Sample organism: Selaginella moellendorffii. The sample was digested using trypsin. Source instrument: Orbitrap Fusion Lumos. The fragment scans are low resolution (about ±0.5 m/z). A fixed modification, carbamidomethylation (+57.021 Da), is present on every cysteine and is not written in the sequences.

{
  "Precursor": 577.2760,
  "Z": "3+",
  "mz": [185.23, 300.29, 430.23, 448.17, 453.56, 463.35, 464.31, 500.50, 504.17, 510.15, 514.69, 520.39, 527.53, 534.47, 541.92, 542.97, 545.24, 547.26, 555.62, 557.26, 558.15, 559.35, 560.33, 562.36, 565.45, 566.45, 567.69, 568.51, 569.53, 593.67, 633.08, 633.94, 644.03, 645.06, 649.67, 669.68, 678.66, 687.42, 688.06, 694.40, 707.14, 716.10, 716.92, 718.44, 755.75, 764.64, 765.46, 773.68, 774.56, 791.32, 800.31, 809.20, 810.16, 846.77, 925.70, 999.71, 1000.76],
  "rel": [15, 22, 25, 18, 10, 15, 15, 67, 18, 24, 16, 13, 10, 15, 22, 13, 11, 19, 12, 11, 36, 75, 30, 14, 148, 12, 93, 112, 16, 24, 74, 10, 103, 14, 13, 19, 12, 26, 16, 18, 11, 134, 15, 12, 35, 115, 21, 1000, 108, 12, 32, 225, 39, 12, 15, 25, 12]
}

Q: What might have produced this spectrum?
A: {"IADGSTADPAIDQYHR": 0.99}

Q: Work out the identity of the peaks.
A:
b3	300.29
y8^2+	500.50
y9^2+	558.15
y10^2+	593.67
y11^2+	644.03
y12^2+	687.42
y13^2+	716.10
y14-18^2+	764.64
y14^2+	773.68
y15^2+	809.20
y8	999.71
y8 13C	1000.76

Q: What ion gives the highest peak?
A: The annotation at m/z 773.68 is y14^2+, which stands for the last 14 residues (DGSTADPAIDQYHR), charge 2+.

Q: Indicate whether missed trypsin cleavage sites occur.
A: The peptide contains none.

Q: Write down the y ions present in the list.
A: y8, y9, y10, y11, y12, y13, y14 and y15.